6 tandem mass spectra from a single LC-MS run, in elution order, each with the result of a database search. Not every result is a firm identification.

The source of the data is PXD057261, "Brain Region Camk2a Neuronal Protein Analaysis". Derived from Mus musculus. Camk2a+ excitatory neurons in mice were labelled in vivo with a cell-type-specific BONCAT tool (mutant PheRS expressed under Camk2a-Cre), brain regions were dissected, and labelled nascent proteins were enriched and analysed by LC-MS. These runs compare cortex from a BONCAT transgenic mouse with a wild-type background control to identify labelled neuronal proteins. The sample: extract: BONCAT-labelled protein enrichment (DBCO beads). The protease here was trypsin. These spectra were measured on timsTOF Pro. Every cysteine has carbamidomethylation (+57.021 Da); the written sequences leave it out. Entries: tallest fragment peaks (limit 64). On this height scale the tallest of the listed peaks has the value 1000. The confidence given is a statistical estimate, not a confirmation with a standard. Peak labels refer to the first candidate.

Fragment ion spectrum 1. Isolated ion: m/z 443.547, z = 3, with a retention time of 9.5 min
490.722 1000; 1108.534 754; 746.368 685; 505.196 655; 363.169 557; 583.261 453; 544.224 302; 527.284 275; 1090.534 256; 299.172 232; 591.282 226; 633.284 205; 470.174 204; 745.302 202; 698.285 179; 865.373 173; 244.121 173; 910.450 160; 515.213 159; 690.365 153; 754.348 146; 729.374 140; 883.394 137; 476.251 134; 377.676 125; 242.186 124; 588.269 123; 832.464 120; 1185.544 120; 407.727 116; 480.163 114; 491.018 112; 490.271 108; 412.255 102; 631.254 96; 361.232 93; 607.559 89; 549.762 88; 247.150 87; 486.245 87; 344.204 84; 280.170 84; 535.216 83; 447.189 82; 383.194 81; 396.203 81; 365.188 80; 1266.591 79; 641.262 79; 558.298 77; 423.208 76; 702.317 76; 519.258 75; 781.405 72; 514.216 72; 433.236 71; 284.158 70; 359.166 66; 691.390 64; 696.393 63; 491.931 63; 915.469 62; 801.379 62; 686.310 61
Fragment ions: [(470.174, "y3 +M(diox)CK"), (583.261, "y4 +I"), (698.285, "y5 +D"), (544.224, "y8^2 +PEY"), (242.186, "b2 +LK"), (746.368, "b6"), (535.216, "y8-H2O^2")]
Peptide: LKPEYDIM(diox)CK (prob. 40%)

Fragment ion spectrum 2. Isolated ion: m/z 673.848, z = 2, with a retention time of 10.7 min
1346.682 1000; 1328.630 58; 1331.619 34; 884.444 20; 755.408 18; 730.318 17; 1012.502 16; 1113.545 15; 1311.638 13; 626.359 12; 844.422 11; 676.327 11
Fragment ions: [(626.359, "b5"), (755.408, "b6 +E"), (884.444, "b7 +E"), (1012.502, "b8 +Q"), (1113.545, "b9 +T"), (1346.682, "precursor")]
Peptide: (fo)-RLLSQEEQTSK (prob. 25%) or RLLS(fo)QEEQTSK (prob. 5%)

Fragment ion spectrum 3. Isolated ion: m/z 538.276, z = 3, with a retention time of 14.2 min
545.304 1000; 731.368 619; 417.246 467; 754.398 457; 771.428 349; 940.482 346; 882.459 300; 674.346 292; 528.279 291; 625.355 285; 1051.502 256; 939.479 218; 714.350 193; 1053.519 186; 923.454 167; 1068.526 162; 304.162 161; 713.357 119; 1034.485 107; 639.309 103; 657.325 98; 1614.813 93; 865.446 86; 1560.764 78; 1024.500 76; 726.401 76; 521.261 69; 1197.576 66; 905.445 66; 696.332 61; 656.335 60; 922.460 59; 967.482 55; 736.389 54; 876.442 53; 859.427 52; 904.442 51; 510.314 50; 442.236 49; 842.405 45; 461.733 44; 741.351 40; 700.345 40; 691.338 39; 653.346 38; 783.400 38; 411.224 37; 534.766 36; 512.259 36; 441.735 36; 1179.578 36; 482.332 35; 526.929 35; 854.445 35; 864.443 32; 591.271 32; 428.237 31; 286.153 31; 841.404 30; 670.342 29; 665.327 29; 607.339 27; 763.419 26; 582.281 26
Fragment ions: [(545.304, "y4"), (674.346, "y5 +E"), (731.368, "y6 +G"), (700.345, "b6"), (882.459, "b8 +LS(-h2o)"), (441.735, "b8^2"), (939.479, "b9 +G"), (1068.526, "b10 +E"), (534.766, "b10^2"), (286.153, "y2-NH3"), (528.279, "y4-NH3"), (656.335, "y5-H2O"), (657.325, "y5-NH3"), (713.357, "y6-H2O"), (714.350, "y6-NH3"), (754.398, "y13-H2O^2"), (864.443, "b8-H2O"), (865.446, "b8-NH3"), (922.460, "b9-NH3"), (461.733, "b9-NH3^2"), (1051.502, "b10-NH3")]
Peptide: SHKLSM(ox)LS(-h2o)GELEQR (prob. 25%)

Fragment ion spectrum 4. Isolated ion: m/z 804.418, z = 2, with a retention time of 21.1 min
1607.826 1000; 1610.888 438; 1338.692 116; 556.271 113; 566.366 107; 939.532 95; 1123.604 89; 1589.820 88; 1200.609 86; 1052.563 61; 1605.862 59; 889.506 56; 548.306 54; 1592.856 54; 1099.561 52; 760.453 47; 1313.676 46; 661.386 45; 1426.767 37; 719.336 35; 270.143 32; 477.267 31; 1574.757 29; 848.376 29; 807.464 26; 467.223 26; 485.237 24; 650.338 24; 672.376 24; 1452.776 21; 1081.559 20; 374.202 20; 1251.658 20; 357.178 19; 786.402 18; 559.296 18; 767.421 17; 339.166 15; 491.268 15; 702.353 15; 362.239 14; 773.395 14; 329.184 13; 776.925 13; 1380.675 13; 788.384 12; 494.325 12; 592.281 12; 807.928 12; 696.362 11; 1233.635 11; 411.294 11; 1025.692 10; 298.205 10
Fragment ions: [(362.239, "y3 +SKK"), (477.267, "y4 +D"), (548.306, "y5 +A"), (661.386, "y6 +L"), (760.453, "y7 +V"), (889.506, "y8 +E"), (1052.563, "y9 +Y"), (1123.604, "y10 +A"), (1251.658, "y11 +Q"), (1338.692, "y12 +S"), (270.143, "b2 +(fo)-QI"), (357.178, "b3 +S"), (485.237, "b4 +Q"), (556.271, "b5 +A"), (719.336, "b6 +Y"), (848.376, "b7 +E"), (1233.635, "y11-H2O"), (339.166, "b3-H2O"), (467.223, "b4-H2O"), (329.184, "a3"), (1607.826, "precursor")]
Peptide: (fo)-QISQAYEVLADSKK (prob. 90%)
Modifications: formylation on the N-terminus; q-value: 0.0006

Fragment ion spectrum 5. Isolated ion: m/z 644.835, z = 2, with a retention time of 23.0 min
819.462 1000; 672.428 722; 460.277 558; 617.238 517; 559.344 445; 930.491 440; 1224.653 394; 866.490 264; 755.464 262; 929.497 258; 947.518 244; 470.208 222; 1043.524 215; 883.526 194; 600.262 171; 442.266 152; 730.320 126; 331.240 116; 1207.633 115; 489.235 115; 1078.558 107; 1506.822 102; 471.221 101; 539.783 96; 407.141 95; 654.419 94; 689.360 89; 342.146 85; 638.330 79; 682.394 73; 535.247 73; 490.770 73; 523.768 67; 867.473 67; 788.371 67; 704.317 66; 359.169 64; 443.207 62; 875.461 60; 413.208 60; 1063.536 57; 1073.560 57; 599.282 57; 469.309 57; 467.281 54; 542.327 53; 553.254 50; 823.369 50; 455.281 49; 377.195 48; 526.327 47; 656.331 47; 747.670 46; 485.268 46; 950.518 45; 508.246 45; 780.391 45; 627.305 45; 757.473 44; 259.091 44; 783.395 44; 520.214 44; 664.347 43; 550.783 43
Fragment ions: [(460.277, "y4"), (559.344, "y5 +V"), (672.428, "y6 +L"), (819.462, "y7 +M(ox)"), (947.518, "y8 +Q"), (1078.558, "y9 +M"), (539.783, "y9^2"), (342.146, "b3 +(pyro)-EVM"), (470.208, "b4 +Q"), (617.238, "b5 +M(ox)"), (730.320, "b6 +L"), (442.266, "y4-H2O"), (654.419, "y6-H2O"), (755.464, "y7-CH4SO"), (883.526, "y8-CH4SO"), (929.497, "y8-H2O"), (930.491, "y8-NH3"), (407.141, "int(MQM(ox))"), (455.281, "int(LVEL)"), (489.235, "int(M(ox)LVE)")]
Peptide: (pyro)-EVMQM(ox)LVELAK (prob. 75%)

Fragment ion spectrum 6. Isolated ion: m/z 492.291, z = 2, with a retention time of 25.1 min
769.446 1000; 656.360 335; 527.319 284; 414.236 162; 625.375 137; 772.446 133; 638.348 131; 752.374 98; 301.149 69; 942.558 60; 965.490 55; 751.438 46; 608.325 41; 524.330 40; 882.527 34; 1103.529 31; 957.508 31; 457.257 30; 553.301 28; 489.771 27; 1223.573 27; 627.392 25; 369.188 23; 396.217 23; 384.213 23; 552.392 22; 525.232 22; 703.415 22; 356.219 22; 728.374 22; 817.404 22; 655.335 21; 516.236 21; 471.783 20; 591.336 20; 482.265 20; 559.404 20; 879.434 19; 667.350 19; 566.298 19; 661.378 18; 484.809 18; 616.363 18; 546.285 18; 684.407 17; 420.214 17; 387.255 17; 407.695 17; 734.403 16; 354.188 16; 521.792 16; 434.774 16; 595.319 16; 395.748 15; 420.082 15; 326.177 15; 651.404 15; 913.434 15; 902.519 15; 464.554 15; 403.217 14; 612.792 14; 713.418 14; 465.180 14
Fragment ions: [(301.149, "y3 +D(-h2o)GK"), (414.236, "y4 +L"), (527.319, "y5 +I"), (656.360, "y6 +E"), (769.446, "y7 +L"), (882.527, "y8 +L"), (457.257, "b4"), (396.217, "y4-H2O"), (638.348, "y6-H2O"), (751.438, "y7-H2O"), (356.219, "int(LLE)")]
Peptide: TLLEILD(-h2o)GK (prob. 85%)
Modifications: dehydration on D7; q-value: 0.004